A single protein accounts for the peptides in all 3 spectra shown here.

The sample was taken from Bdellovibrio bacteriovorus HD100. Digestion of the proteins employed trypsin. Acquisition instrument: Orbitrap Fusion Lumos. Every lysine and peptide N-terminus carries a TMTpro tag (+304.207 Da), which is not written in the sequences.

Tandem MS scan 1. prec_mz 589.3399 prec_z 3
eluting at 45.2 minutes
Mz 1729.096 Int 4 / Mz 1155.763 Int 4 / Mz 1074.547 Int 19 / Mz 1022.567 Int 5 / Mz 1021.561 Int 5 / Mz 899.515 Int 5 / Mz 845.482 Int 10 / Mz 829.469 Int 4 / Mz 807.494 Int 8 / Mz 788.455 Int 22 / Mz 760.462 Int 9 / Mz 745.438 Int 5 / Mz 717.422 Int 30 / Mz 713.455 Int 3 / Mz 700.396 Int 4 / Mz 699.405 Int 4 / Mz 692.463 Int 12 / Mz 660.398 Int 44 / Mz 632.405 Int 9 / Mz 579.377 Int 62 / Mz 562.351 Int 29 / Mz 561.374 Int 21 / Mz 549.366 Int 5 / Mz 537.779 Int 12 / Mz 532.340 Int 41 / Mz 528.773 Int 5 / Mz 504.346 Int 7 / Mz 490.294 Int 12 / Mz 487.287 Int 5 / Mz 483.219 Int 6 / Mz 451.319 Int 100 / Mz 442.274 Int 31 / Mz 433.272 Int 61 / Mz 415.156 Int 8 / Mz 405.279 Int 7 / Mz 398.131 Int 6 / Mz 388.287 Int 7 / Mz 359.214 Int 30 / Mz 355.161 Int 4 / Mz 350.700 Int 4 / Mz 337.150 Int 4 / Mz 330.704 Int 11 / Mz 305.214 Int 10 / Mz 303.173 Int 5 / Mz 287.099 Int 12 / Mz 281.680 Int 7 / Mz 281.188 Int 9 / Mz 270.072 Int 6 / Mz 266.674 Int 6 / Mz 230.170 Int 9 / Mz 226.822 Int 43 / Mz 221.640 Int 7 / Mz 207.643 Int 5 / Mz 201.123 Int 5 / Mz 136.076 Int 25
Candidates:
1) QVQGAGNDLQK | 99%
Matched peaks:
451.319 y1
579.377 y2
692.463 y3
807.494 y4
433.272 b1
532.340 b2
660.398 b3
717.422 b4
788.455 b5
845.482 b6
1074.547 b8
562.351 y2-17
281.680 y2-17^2
699.405 b4-18
700.396 b4-17
405.279 a1
504.346 a2
632.405 a3
760.462 a5
287.099 internal GND
305.214 tag ion

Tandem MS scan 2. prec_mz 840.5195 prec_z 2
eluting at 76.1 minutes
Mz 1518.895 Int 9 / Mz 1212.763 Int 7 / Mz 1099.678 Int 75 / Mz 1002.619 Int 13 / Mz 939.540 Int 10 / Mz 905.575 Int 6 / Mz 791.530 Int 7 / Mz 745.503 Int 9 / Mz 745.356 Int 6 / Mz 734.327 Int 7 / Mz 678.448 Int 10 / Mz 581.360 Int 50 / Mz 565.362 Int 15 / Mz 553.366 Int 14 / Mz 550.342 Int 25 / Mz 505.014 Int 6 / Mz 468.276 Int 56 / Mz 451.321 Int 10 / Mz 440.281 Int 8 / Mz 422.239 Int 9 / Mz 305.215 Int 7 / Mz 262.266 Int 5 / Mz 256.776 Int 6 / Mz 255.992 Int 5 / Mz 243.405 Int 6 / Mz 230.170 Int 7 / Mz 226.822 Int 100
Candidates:
1) YIPPNLLNK | 99%
Matched peaks:
451.321 y1
565.362 y2
678.448 y3
791.530 y4
905.575 y5
1002.619 y6
1099.678 y7
550.342 y7^2
1212.763 y8
468.276 b1
581.360 b2
440.281 a1
553.366 a2
422.239 internal IPPN
305.215 tag ion

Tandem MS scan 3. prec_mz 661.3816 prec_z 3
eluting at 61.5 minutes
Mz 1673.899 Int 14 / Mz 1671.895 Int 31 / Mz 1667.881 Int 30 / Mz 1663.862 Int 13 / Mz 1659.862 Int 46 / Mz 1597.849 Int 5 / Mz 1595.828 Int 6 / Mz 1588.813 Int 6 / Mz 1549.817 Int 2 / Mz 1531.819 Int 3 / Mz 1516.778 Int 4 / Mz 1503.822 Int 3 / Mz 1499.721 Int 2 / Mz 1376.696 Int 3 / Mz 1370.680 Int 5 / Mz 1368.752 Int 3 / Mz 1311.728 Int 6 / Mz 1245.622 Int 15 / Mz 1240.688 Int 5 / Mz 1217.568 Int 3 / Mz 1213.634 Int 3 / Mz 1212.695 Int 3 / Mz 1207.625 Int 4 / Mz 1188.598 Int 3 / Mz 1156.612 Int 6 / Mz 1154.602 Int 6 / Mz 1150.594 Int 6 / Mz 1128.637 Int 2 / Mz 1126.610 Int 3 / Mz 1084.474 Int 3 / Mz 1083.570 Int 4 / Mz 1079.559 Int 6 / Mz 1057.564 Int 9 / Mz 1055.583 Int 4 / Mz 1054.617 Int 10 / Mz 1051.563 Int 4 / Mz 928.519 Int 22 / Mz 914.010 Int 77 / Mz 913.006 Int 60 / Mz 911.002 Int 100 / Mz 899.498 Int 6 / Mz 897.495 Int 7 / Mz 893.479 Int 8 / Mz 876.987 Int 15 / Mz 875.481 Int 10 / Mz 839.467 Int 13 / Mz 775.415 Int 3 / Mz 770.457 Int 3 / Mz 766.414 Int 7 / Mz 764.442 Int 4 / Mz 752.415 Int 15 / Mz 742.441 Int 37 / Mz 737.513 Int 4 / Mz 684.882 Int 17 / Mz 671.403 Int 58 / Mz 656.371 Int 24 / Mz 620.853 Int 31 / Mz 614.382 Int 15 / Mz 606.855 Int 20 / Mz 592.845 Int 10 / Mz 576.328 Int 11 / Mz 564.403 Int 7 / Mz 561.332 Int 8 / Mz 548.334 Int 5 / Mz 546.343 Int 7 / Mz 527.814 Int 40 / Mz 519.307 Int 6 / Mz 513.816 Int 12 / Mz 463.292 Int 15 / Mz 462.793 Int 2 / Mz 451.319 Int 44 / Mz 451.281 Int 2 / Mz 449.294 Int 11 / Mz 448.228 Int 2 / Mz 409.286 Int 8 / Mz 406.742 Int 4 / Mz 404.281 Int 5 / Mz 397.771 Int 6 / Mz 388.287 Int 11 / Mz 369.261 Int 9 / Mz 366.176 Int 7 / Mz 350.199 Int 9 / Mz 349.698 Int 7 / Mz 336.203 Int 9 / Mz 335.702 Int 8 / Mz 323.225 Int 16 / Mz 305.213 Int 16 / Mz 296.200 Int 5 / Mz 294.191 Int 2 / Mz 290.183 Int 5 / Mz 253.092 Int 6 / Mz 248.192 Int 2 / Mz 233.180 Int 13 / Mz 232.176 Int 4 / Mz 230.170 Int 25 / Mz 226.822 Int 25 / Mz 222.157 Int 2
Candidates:
1) KGMEWAGYK | 99%
Matched peaks:
451.319 y1
614.382 y2
671.403 y3
336.203 y3^2
742.441 y4
928.519 y5
1057.564 y6
1188.598 y7
1245.622 y8
737.513 b1
369.261 b1^2
397.771 b2^2
463.292 b3^2
1054.617 b4
527.814 b4^2
1240.688 b5
620.853 b5^2
1311.728 b6
656.371 b6^2
1368.752 b7
684.882 b7^2
1531.819 b8
766.414 b8^2
1212.695 a5
1503.822 a8
305.213 tag ion

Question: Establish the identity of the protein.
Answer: TIGR03545 family protein (Bd2946, Q6MJ40).

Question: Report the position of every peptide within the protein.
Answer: KGMEWAGYK (47-55), QVQGAGNDLQK (264-274), YIPPNLLNK (337-345).

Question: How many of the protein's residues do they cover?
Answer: The covered part amounts to 29 of 651 residues (4%).